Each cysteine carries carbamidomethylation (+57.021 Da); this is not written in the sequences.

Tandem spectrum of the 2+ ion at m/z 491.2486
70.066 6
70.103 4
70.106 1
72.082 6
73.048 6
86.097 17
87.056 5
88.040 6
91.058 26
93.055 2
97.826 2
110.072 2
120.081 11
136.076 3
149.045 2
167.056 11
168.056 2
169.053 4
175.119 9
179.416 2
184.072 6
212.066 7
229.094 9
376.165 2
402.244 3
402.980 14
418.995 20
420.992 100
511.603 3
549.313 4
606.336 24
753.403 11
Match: NNFGFLNR
How sure: 0.99
Modifications: none
Molecular formula: C44H64N14O12
Theoretical neutral mass: 980.4828 Da
Error: -0.2 ppm
Bonds covered: 5 of 7
Protein: Beta-ketodecanoyl-[acyl-carrier-protein] synthase (PA3286, Q9HYV7)
Residues: 216-223
Neutral mass: 980.483 Da
Order not shown by the fragments: L6-N7
Peak labels:
- 175.119: y1
- 402.244: y3
- 549.313: y4
- 606.336: y5
- 753.403: y6
- 229.094: b2
- 376.165: b3
- 212.066: b2-NH3
- 87.056: a1
- 86.097: imm(L/I)
- 120.081: imm(F)

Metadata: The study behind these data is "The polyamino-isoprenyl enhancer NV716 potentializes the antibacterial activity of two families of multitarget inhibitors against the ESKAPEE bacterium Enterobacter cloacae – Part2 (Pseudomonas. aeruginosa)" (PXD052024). organism=Pseudomonas aeruginosa BWHPSA046. The sample: strain: PAO1; material: total cell lysate; extract: streptavidin enrichment of desthiobiotin-clicked proteins. Digestion enzyme: trypsin. Acquired on Q Exactive Plus. Processing: isotope clusters collapsed and converted to charge 1; other peaks left as measured.